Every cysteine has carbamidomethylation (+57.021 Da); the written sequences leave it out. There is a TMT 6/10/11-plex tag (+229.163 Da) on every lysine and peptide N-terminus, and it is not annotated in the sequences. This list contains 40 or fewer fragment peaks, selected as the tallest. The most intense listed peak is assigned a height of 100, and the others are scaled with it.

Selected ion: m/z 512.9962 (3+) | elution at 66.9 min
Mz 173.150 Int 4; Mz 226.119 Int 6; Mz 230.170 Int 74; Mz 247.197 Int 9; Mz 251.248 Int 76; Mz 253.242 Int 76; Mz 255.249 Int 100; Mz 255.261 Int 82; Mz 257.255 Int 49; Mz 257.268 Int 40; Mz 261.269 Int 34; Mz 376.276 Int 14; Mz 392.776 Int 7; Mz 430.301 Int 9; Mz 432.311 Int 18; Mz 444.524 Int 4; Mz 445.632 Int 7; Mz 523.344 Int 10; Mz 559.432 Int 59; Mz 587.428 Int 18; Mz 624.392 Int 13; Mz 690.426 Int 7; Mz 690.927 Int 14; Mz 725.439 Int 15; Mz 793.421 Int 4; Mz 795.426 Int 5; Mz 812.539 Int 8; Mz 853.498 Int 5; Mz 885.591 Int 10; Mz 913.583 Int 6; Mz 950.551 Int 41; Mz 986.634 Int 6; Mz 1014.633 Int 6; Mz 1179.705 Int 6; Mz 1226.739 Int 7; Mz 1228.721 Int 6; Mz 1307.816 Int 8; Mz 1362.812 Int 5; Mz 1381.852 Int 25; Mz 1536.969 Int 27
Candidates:
- KPQTTFK, 0.99
Modifications: only the fixed ones
Elemental formula: C63[13C]12H124N13[15N]3O17
Mass error: +1.5 ppm
Explained intensity: 34%
Bond coverage: 6 of 6
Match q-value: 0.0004
Protein match: Motile sperm domain containing 2 (A0A3Q2EAX3)
Species: Cyprinodon variegatus
Neutral mass: 1535.967 Da
Peak identities: y1 +K (376.276); y2 +F (523.344); y3 +T (624.392); y4 +T (725.439); y5 +Q (853.498); y6 +P (950.551); b1 +K (587.428); b3 +PQ (812.539); b4 +T (913.583); b5 +T (1014.633); a1 (559.432); a4 (885.591); a5 (986.634); parent (1536.969); cleaved tag (230.170)

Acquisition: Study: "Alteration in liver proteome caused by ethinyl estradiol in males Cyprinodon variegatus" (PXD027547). The specimen is from Cyprinodon variegatus. Experimental condition: run type: fraction series; material: liver; sex: male; TMT mix: 5 ethinyl estradiol 100 ng/L pools and 5 solvent control (DMSO) pools; time: 7 days exposure. Enzyme: trypsin. Acquisition was done on LTQ Orbitrap Elite.